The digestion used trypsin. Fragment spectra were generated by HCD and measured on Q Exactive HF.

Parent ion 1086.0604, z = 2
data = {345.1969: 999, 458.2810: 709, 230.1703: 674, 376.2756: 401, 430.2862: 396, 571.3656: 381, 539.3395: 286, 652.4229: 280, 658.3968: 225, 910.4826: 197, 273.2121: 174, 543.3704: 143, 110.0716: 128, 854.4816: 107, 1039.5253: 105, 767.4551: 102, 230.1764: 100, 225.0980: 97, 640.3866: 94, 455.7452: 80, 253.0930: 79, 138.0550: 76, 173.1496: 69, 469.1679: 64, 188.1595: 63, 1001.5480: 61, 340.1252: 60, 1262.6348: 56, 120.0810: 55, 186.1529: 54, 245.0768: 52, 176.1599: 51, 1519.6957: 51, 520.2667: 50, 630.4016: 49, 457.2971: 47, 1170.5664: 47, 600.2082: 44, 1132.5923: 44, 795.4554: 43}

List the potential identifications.
[+229.1629]-DLISHDEMFSDIYK[+229.1629] (secure, 99%)

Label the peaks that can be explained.
m/z 376.28: y1 +K[+229.1629]
m/z 539.34: y2 +Y
m/z 652.42: y3 +I
m/z 767.46: y4 +D
m/z 854.48: y5 +S
m/z 1001.55: y6 +F
m/z 1132.59: y7 +M
m/z 345.20: b1 +[+229.1629]-D
m/z 458.28: b2 +L
m/z 571.37: b3 +I
m/z 658.40: b4 +S
m/z 795.46: b5 +H
m/z 910.48: b6 +D
m/z 1039.53: b7 +E
m/z 520.27: b7^2+
m/z 1170.57: b8 +M
m/z 1519.70: b11 +FSD
m/z 640.39: b4-18
m/z 430.29: a2
m/z 543.37: a3
m/z 630.40: a4
m/z 225.10: int. SH
m/z 245.08: int. DE
m/z 253.09: int. HD
m/z 340.13: int. SHD
m/z 469.17: int. SHDE
m/z 110.07: immonium H
m/z 120.08: immonium F
m/z 230.17: intact tag

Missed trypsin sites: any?
None.